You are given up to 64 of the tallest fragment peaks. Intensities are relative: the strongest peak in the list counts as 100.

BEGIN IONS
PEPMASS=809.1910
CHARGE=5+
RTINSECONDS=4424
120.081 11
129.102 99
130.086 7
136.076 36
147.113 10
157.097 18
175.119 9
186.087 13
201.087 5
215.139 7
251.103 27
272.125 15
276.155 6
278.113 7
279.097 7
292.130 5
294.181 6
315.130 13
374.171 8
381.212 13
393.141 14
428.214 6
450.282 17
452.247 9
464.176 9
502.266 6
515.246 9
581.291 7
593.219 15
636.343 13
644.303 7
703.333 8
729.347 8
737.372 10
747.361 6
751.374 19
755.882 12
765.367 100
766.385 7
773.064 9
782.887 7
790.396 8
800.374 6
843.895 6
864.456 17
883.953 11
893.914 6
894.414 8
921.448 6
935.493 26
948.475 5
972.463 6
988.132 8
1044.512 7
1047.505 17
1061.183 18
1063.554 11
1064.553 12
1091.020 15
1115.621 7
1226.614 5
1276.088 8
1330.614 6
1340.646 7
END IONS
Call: GVDYNAEIPFEKKPALGFYDTSEENYQALDADFRK as its M+1 isotope (85%)
Modifications: none
Formula: C183H266N44O60
Theoretical neutral mass: 4039.9116 Da
Intensity explained: 47%
Backbone bonds with an ion: 12 of 34
Species: Homo sapiens
Precursor neutral mass: 4040.919 Da (M+1 peak)
Residues the ladder does not order: G1-V2, Y4-D20, T21-E24, A31-D32, F33-R34
Assignments: 147.113 -> y1 | 450.282 -> y3 | 636.343 -> y5 | 751.374 -> y6 | 864.456 -> y7 | 935.493 -> y8 | 1063.554 -> y9 | 1226.614 -> y10 | 1340.646 -> y11 | 893.914 -> y15 2+ | 157.097 -> b2 | 272.125 -> b3 | 130.086 -> y1-NH3 | 737.372 -> b13-H2O 2+ | 129.102 -> a2 | 315.130 -> internal-NAE | 374.171 -> internal-PFE | 393.141 -> internal-DYN | 428.214 -> internal-NAEI | 464.176 -> internal-DYNA | 502.266 -> internal-PFEK | 120.081 -> imm(F) | 136.076 -> imm(Y) | 894.414 -> y15 2+ 13C | 1064.553 -> y9 13C

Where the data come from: This sample is of Homo sapiens origin. Experimental condition: clinical group: histologically normal; time: fetal; material: gut; extract: basic reversed-phase peptide fractionation; method: basic reversed-phase fractionation, LTQ Orbitrap Elite; fraction: 11. The protease here was trypsin. Fragmentation: HCD.